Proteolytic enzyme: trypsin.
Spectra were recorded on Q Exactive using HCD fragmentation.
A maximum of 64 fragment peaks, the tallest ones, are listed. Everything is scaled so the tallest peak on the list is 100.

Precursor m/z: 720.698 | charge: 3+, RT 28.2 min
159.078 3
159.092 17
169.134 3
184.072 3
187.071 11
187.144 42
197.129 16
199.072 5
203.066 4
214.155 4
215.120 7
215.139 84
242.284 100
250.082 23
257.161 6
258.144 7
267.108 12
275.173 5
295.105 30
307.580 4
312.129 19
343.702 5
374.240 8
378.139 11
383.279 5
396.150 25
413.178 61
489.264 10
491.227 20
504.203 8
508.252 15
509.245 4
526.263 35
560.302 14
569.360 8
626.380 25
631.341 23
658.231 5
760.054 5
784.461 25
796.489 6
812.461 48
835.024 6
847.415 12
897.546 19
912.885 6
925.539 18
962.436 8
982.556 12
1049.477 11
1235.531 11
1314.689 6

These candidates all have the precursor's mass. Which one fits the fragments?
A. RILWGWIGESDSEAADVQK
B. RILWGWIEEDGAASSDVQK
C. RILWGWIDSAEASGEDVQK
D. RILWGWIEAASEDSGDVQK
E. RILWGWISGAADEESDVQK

The peptide is RILWGWIGESDSEAADVQK (A). The matched b and y ions number 15 for A, 9 for B, 10 for C, 9 for D and 9 for E.

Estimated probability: 0.99
Assignments:
- imm W, 159.09
- y2-H2O, 257.16
- y2-NH3, 258.14
- y2, 275.17
- y3, 374.24
- b3, 383.28
- y4, 489.26
- y5, 560.30
- b4, 569.36
- b5, 626.38
- y6, 631.34
- a6, 784.46
- b6, 812.46
- y8, 847.42
- a7, 897.55
- b7, 925.54
- y9, 962.44
- b8, 982.56
- y10, 1049.48
- y12, 1235.53